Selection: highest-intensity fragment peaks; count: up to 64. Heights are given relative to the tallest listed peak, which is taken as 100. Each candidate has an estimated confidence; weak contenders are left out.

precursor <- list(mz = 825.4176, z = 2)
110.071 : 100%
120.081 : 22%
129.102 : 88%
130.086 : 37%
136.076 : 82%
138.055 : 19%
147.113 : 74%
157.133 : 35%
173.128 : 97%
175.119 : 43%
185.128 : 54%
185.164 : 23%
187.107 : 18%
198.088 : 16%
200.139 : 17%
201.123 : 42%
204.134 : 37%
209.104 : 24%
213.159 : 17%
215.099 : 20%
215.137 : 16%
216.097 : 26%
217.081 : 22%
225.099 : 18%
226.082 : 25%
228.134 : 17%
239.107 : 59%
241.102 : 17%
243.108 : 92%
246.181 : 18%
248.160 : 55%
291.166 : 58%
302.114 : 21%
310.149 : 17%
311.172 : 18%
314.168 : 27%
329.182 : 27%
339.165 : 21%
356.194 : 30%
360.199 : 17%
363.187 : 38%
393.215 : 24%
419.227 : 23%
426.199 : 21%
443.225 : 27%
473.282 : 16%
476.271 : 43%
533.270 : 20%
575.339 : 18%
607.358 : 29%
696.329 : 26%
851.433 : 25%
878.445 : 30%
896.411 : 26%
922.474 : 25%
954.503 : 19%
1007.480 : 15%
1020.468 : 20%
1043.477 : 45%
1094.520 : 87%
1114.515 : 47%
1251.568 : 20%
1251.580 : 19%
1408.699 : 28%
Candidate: ALLTHAFAEYNGASGK, 99%
Precursor error: -0.2 ppm
Matched intensity: 47%
Ions assigned: y1 +K (147.113); y2 +G (204.134); y3 +S (291.166); y5 +GA (419.227); y6 +N (533.270); y7 +Y (696.329); y9 +AE (896.411); y10 +F (1043.477); y11 +A (1114.515); y12 +H (1251.580); b2 +AL (185.128); b6 (607.358); b9 +FAE (954.503); y1-H2O (129.102); y1-NH3 (130.086); y2-NH3 (187.107); a2 (157.133); GAS-H2O internal (198.088); GAS internal (216.097); NGA internal (243.108); THA internal (310.149); immonium H (110.071); immonium F (120.081); immonium Y (136.076)

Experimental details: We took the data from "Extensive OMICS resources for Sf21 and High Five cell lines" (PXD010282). Species listed for the study: Spodoptera frugiperda and Trichoplusia ni. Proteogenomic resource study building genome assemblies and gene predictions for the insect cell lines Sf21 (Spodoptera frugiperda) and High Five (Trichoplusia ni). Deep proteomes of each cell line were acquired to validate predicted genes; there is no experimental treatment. Recorded for this sample: strain: Sf21; material: cells; extract: tryptic peptides, high pH reversed-phase prefractionated; method: MaxQuant Andromeda peak list, HCD FTMS. The peptides result from digestion with trypsin. These are deconvoluted peaks, so an ion of higher charge, the precursor included, can appear at its 1+ m/z.